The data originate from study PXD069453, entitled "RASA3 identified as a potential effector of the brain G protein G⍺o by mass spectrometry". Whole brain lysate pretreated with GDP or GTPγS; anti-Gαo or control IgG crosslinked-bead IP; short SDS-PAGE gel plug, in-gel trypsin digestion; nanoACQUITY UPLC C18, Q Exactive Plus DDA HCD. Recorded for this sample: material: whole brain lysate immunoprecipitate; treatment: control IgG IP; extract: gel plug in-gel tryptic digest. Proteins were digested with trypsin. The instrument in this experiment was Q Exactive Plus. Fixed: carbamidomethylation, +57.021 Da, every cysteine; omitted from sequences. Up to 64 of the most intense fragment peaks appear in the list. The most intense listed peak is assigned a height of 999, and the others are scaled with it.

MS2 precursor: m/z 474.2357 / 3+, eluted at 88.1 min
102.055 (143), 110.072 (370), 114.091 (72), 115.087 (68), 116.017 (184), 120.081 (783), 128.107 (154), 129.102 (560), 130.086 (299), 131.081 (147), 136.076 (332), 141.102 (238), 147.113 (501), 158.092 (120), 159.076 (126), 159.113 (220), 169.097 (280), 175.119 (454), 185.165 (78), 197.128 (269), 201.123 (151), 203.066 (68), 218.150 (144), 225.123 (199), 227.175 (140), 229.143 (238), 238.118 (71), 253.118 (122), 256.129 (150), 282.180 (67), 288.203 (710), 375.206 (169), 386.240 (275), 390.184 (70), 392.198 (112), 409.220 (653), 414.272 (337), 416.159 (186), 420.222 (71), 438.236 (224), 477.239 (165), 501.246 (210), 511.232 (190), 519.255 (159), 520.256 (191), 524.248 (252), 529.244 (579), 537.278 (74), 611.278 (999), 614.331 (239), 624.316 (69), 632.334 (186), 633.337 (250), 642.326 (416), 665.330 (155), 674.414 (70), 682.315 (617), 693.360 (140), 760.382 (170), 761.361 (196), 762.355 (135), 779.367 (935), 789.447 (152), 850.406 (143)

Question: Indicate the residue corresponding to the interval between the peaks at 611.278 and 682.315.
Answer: Difference 71.037, in line with alanine (A) (residue mass 71.037).

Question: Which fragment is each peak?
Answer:
y1 +R	175.119
y3 +SF	409.220
y4 +D	524.248
y5 +S	611.278
y6 +A	682.315
y7 +P	779.367
y7^2	390.184
b3 +LPA	282.180
b5 +SC	529.244
b6 +L	642.326
y1-NH3	158.092
y3-NH3	392.198
y7-H2O	761.361
b5-H2O	511.232
b6-H2O	624.316
a5	501.246
a6	614.331
internal-AS-CO	131.081
internal-PA-CO	141.102
internal-AS	159.076
internal-PA	169.097
internal-SD	203.066
internal-PAS-H2O	238.118
internal-PAS	256.129
internal-PASC	416.159
immonium F	120.081

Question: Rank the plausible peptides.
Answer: LPASCLPASDSFR
Est. probability: 99%

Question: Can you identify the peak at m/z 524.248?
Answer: The peak at m/z 524.248 comes from y4, that is, the last 4 residues (DSFR), charge 1+.

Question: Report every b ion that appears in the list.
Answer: b3, b5 and b6.

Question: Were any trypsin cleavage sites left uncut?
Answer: The peptide contains none.